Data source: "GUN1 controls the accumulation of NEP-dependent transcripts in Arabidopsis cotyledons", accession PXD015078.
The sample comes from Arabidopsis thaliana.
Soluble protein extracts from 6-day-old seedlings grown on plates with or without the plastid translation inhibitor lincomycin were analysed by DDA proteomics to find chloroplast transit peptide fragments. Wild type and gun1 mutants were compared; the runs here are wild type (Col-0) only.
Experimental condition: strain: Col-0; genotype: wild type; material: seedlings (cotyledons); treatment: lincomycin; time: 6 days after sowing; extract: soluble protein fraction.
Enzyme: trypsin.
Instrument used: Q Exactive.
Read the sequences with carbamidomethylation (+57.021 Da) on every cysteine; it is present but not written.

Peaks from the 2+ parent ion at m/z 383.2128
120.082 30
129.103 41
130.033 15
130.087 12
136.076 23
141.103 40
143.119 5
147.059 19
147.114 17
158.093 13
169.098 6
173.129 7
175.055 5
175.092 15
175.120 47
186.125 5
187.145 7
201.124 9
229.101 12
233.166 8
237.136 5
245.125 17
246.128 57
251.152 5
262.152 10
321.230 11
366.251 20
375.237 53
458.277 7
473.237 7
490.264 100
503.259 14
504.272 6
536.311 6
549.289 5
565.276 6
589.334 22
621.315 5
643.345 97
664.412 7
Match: AAYLAEK
Confidence: 0.40
Annotation:
120.082 30 unknown
129.103 41 y(1)-H2O
130.033 15 unknown
130.087 12 y(1)-NH3
136.076 23 immonium Y
141.103 40 unknown
143.119 5 unknown
147.059 19 unknown
147.114 17 y(1)
158.093 13 unknown
169.098 6 unknown
173.129 7 unknown
175.055 5 unknown
175.092 15 unknown
175.120 47 unknown
186.125 5 unknown
187.145 7 unknown
201.124 9 unknown
229.101 12 unknown
233.166 8 unknown
237.136 5 unknown
245.125 17 unknown
246.128 57 unknown
251.152 5 unknown
262.152 10 unknown
321.230 11 unknown
366.251 20 unknown
375.237 53 unknown
458.277 7 unknown
473.237 7 unknown
490.264 100 b(5)
503.259 14 unknown
504.272 6 unknown
536.311 6 unknown
549.289 5 unknown
565.276 6 unknown
589.334 22 unknown
621.315 5 unknown
643.345 97 unknown
664.412 7 unknown